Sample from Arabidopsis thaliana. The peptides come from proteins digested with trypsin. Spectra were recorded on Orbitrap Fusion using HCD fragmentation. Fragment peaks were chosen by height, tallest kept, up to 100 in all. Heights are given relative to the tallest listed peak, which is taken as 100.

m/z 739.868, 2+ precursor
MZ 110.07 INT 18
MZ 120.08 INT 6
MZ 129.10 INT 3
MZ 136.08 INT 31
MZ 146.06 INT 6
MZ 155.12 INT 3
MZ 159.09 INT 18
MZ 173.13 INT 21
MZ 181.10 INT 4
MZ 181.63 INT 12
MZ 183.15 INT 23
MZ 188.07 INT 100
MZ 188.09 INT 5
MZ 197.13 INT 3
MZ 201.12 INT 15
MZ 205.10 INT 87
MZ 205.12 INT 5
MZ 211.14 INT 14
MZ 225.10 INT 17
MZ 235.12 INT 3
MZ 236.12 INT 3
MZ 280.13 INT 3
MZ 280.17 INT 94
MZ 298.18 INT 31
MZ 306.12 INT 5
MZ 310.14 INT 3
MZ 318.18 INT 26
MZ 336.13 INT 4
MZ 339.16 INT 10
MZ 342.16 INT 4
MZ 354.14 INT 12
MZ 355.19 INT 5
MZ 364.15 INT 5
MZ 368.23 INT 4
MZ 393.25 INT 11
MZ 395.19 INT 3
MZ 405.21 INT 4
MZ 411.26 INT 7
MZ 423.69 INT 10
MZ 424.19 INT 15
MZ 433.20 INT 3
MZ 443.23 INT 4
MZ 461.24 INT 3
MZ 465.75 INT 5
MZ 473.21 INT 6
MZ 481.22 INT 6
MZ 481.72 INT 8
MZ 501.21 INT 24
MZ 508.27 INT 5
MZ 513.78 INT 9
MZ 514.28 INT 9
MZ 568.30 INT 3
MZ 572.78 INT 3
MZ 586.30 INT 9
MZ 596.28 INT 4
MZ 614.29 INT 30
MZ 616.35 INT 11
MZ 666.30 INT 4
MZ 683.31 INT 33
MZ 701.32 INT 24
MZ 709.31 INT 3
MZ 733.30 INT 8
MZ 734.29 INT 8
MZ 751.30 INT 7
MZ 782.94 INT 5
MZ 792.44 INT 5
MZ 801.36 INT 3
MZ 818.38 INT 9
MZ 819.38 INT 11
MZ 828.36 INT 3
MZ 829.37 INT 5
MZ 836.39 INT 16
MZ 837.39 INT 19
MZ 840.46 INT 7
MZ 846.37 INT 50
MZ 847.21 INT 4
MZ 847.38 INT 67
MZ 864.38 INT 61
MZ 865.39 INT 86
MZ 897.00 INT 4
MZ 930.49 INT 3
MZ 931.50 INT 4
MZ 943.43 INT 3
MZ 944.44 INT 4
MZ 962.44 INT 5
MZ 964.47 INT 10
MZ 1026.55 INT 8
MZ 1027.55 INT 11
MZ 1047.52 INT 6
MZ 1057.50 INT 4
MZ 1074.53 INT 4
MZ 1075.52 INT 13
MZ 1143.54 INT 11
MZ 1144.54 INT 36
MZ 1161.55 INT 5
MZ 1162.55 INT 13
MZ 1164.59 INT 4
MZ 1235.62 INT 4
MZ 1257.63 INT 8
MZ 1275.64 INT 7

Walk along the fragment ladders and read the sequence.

Charge 2+ and m/z 739.868 put the neutral mass of the precursor at 1477.721 Da.

The y ladder begins at 19.018 (water plus a proton) and is read from the C-terminus:
y1 205.10: +186.08 = W
y2 318.18: +113.08 = L/I
y3 405.21: +87.03 = S
Going from the last y ion to the whole peptide (MH+): 1073.52 = a gap of unknown composition

Reading the b ions from the N-terminus, with a proton (1.007) as the start:
b2 225.10: +224.09 = a gap consistent with H + S
b3 354.14: +129.04 = E
b4 501.21: +147.07 = F
b5 614.29: +113.08 = L/I
b6 701.32: +87.03 = S
b7 864.38: +163.06 = Y
b9 1074.53: +210.15 = a gap consistent with L/I + P
b10 1161.55: +87.02 = S
Last b -> MH+ - H2O (whole peptide): 299.17 = a gap consistent with L/I + W

That gives <gap 224.09>EFLSY<gap 210.15>SLW; these steps do not settle the rest. Read L as L or I.

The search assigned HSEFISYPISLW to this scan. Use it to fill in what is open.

224.09 = HS (calculated 224.091)
210.15 = PI (calculated 210.137)
Total: 1477.724 Da calculated, 1477.721 Da from the precursor.

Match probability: 99%
What each peak is:
imm H 110.07
imm F 120.08
imm Y 136.08
imm W 159.09
y1 205.10
b2 225.10
internal PIS-H2O 280.17
internal PIS 298.18
y2 318.18
b3-H2O 336.13
b6-H2O²⁺ 342.16
b3 354.14
internal SEF 364.15
y3 405.21
internal PISL 411.26
b7-H2O²⁺ 423.69
internal ISYP 461.24
a4 473.21
b8²⁺ 481.22
b4 501.21
a5 586.30
b5-H2O 596.28
b5 614.29
b6-H2O 683.31
b6 701.32
a7 836.39
b7-H2O 846.37
b7 864.38
b8-H2O 943.43
b8-H2O+i 944.44
b9 1074.53
b10-H2O 1143.54
b10 1161.55